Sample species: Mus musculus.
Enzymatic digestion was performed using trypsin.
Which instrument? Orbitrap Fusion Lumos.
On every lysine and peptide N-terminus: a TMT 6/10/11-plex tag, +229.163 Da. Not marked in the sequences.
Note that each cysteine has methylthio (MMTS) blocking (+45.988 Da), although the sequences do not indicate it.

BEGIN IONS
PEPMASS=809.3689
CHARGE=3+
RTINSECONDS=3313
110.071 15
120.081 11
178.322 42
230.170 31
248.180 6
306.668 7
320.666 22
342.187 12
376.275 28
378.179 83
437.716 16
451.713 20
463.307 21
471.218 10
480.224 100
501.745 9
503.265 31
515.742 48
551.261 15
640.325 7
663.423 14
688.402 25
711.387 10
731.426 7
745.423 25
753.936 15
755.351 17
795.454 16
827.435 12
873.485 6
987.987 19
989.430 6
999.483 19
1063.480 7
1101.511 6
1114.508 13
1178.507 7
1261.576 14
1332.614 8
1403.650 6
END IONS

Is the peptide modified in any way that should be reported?
Yes. Modification list: oxidation on M18.

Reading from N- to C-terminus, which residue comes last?
Glycine, i.e. G.

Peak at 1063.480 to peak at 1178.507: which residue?
The residue mass of aspartate (D) is 115.027, which matches the gap of 115.027.

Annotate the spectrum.
1063.480: y10
1178.507: y11 +D
503.265: b3 +SGE
640.325: b4 +H
320.666: b4^2+
755.351: b5 +D
378.179: b5^2+
451.713: b6^2+ +F
480.224: b7^2+ +G
515.742: b8^2+ +A
1101.511: b9 +A
551.261: b9^2+
989.430: b17^2+
827.435: y8-CH4SO
999.483: y10-CH4SO
1114.508: y11-CH4SO
1261.576: y12-CH4SO
1332.614: y13-CH4SO
1403.650: y14-CH4SO
471.218: b7-H2O^2+
110.071: imm. H
120.081: imm. F
230.170: tag ion

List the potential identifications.
SGEHDFGAAFDGDGDRNM[Oxidation]ILG
Probability correct: 0.99

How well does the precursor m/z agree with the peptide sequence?
Error +1.7 ppm vs. calculated m/z 809.3675.